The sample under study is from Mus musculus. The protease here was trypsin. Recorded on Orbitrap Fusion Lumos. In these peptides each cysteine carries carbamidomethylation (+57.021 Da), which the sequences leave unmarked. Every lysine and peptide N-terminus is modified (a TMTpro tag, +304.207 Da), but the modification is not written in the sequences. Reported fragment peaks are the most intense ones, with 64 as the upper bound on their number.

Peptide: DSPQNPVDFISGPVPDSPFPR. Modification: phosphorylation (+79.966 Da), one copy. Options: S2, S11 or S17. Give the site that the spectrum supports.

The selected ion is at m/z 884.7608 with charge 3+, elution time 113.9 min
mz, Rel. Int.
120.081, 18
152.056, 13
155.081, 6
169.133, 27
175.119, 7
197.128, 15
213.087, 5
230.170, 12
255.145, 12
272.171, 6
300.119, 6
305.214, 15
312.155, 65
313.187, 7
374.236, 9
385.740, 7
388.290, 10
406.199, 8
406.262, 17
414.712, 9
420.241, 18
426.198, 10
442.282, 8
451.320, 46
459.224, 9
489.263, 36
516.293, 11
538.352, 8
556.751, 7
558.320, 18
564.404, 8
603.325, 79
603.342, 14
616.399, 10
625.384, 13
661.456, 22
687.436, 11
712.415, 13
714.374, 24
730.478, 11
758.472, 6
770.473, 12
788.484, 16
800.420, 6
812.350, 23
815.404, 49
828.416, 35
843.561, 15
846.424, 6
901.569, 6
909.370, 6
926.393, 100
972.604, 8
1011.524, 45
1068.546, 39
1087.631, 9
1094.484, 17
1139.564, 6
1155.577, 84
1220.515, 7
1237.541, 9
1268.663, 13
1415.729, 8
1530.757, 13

The site that agrees with b4 at 812.350, b5 at 926.393 and y11 at 1155.577 is S2 and not S11. Placement on S2 fits y5 at 603.325, b5 at 926.393 and y11 at 1155.577; placement on S17 does not. The peptide is DS(+79.97)PQNPVDFISGPVPDSPFPR; the site is S2.

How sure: 99%
Fragment ions:
y1: 175.12
y2: 272.17
y4: 516.29
y5: 603.33
y7: 815.40
y9: 1011.52
y10: 1068.55
y11: 1155.58
y12: 1268.66
y13: 1415.73
y14: 1530.76
b1: 420.24
b4: 812.35
b5: 926.39
b8: 1237.54
y2-NH3: 255.15
b2-H3PO4: 489.26
b4-H3PO4: 714.37
b5-H3PO4: 828.42
b5-NH3: 909.37
b8-H3PO4: 1139.56
b8-NH3: 1220.52
GP internal: 155.08
PV-CO internal: 169.13
PV internal: 197.13
PD internal: 213.09
PDS internal: 300.12
PVD internal: 312.16
NPVD internal: 426.20
PVDF internal: 459.22
Imm-F: 120.08
intact tag: 305.21